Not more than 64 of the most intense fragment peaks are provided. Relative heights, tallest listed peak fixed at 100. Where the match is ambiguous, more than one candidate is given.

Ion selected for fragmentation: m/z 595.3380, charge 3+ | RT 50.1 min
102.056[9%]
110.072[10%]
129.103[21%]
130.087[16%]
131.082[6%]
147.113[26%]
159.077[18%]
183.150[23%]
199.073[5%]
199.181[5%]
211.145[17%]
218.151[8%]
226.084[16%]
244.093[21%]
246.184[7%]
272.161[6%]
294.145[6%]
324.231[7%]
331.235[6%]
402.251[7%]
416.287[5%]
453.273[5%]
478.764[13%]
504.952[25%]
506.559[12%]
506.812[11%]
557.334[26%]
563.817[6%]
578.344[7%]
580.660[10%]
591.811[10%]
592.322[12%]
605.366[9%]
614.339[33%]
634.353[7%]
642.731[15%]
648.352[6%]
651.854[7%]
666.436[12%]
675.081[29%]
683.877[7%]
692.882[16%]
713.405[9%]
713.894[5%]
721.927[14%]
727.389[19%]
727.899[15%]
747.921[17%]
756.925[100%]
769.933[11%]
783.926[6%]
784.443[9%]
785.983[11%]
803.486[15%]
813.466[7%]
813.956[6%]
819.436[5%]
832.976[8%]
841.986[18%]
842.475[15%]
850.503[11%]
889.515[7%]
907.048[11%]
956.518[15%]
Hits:
- TGLPLLAVLPVDPELAK + a potassium ion in place of a proton (+37.956 Da) (site open) (0.90)
Protein match: Iron-sulfur cluster carrier protein (SAMN02745219_03435, A0A1M6MHC4); Location: 235-251; Measured neutral mass: 1782.992 Da
Explained peaks:
y1: 147.113
y2: 218.151
y3: 331.235
y5: 557.334
y12++: 651.854
y14++: 756.925
y14+++: 504.952
y15++: 813.466
y16++: 841.986
b2: 159.077
b3: 272.161
y1-H2O: 129.103
y1-NH3: 130.087
y14-H2O++: 747.921
y16-H2O++: 832.976
a2: 131.082
int. LPL: 324.231
E immonium: 102.056

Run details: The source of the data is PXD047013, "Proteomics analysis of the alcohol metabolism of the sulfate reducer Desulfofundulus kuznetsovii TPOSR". Species sampled: Desulfofundulus sp. TPOSR. Conditions of this sample: strain: TPOSR (DSM 110707); genome: GCF_011393055.1; material: cells; treatment: lactate (20 mM) as electron donor; time: mid-exponential phase. Protease for the digest: trypsin. The fragmentation method was HCD, and the measurements were made on Orbitrap Exploris 480.